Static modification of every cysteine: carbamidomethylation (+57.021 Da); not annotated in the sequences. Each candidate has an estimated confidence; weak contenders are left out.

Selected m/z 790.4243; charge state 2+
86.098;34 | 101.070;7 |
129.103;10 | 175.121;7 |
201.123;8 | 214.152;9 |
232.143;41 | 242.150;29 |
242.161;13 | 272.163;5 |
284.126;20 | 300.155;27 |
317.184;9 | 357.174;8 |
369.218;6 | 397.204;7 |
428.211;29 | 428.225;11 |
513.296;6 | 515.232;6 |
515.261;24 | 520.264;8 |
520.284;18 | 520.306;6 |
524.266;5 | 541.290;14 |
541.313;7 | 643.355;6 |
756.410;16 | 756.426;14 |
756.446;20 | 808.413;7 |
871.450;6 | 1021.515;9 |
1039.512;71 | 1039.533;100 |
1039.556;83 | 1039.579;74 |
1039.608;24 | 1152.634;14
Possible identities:
* ADIQIPADIKPADGR: 99%
PTMs: none
Calculated mass: 1578.8366 Da
Explained intensity: 48%
Cleavages seen: 9 of 14
Order taken from the database: A1-I3, P6-A7, P11-D13
Peak assignments:
m/z 1039.56: y10
m/z 232.14: y2
m/z 86.10: L/I immonium
m/z 242.15: IQ internal
m/z 428.21: b4
m/z 300.16: b3
m/z 515.26: y5
m/z 756.45: y7
m/z 284.13: PAD internal
m/z 520.28: y10++
m/z 1152.63: y11
m/z 541.29: b5
m/z 101.07: Q immonium
m/z 175.12: y1
m/z 643.36: y6
m/z 871.45: y8
m/z 272.16: a3
m/z 524.27: b5-NH3

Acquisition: Derived from Streptomyces globisporus. The sample: material: mycelium; setting: rhizosphere isolate of wild medicinal plants; medium: ISP-4 broth; time: 3 days growth; extract: intracellular proteins, tryptic digest. The proteins had been digested by trypsin. Instrument for these spectra: TripleTOF 5600.